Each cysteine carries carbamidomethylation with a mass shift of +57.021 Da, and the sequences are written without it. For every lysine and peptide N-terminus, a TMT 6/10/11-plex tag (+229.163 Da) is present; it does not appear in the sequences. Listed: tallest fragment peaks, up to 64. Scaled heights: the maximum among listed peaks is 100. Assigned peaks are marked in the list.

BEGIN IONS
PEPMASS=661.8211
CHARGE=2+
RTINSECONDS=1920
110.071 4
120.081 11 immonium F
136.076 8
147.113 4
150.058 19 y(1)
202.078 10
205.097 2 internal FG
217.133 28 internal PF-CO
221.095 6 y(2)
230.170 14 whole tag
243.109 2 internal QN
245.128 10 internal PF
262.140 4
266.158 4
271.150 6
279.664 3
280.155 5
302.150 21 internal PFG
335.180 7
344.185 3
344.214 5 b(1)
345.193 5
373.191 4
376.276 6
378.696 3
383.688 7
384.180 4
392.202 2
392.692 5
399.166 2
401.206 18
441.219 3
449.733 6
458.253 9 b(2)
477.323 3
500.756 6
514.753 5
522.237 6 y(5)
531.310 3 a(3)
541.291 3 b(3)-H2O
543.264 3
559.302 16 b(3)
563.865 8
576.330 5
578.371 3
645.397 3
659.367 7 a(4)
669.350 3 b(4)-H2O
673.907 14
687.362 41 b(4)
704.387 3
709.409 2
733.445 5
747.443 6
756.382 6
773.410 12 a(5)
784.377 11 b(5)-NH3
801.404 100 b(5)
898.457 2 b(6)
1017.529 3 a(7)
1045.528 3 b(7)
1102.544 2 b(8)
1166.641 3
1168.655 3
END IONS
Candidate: NNTQNPFGAM [confident, 99%]
Modified residues: only the fixed ones
Elemental formula: C53[13C]4H88N15[15N]O18S
Monoisotopic mass: 1321.6288 Da
Cleavages seen: 9 of 9
Observed mass: 1321.628 Da
Specificity: one end was not made by the enzyme

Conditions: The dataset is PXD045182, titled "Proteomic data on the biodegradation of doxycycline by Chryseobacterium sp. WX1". Organism(s): Chryseobacterium sp. P567. Protease: trypsin. Peptides were fragmented with HCD and the spectra were recorded on Orbitrap Exploris 480.